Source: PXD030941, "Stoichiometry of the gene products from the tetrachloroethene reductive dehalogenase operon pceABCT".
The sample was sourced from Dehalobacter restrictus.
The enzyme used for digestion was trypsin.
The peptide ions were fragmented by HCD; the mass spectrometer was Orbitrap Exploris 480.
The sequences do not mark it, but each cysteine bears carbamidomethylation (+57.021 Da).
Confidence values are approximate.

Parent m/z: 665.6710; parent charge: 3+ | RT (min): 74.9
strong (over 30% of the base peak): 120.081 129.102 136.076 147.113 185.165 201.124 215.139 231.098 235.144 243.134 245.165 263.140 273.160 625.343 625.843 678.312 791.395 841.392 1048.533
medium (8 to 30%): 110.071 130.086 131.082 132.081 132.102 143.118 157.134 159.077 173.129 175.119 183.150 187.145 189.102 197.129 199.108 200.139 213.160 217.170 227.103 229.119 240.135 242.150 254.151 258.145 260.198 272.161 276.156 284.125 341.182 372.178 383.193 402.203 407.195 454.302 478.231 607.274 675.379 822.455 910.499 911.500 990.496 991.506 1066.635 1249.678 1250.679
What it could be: {"ASISASDTTIGSLIAEAMEK": 0.99}
Modifications: none
Precursor error: +1.7 ppm
Protein: Chaperonin GroEL (groL, A0A857DKG4)
Position in protein: 147-166
Measured neutral mass: 1993.991 Da
Order not shown by the fragments: A1-S2, S4-I10, S12-L13
Ion assignments: y1-H2O (129.102), y1-NH3 (130.086), a2 (131.082), y1 (147.113), b2 (159.077), b3-H2O (254.151), y2-H2O (258.145), b3 (272.161), y2 (276.156), b4-H2O (341.182), y3 (407.195), y4 (478.231), y5 (607.274), y6 (678.312), y7 (791.395), y9 (991.506), y10 (1048.533)